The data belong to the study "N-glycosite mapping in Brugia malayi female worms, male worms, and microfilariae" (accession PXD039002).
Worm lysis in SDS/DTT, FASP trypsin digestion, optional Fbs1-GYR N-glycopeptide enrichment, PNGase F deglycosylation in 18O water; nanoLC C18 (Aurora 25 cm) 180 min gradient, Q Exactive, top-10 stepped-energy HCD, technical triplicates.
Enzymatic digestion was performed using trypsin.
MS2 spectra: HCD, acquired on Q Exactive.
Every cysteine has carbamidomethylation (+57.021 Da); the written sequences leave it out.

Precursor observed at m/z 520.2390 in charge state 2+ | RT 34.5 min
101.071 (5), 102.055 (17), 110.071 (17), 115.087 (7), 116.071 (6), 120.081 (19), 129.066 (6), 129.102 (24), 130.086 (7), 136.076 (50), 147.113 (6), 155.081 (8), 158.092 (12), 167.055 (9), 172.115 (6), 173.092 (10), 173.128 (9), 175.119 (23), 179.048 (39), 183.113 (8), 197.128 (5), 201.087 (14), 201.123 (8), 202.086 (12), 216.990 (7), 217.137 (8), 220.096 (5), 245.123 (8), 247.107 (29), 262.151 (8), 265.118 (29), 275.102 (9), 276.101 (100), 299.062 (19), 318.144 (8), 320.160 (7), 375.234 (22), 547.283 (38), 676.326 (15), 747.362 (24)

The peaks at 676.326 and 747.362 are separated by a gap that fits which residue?
Subtraction gives 71.036, which matches the residue mass of alanine (A) (71.037).

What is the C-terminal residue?
R = arginine.

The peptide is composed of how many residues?
Residue count: 9.

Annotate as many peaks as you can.
175.119 is y1; 262.151 is y2; 375.234 is y3; 547.283 is y5; 676.326 is y6; 747.362 is y7; 158.092 is y1-NH3; 245.123 is y2-NH3; 275.102 is b2-H2O; 102.055 is a1; 265.118 is a2; 136.076 is immonium Y

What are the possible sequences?
EYAEGDLSR (prob. 99%)

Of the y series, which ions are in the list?
y1, y2, y3, y5, y6 and y7.

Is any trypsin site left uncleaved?
None present.

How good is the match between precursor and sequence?
theoretical_mz=520.2382; error=+1.6 ppm.

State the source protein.
Papain family cysteine protease containing protein (Bm99, A0A4E9FL21), residues 142 to 150; the same sequence is also encoded elsewhere (other genes: 3).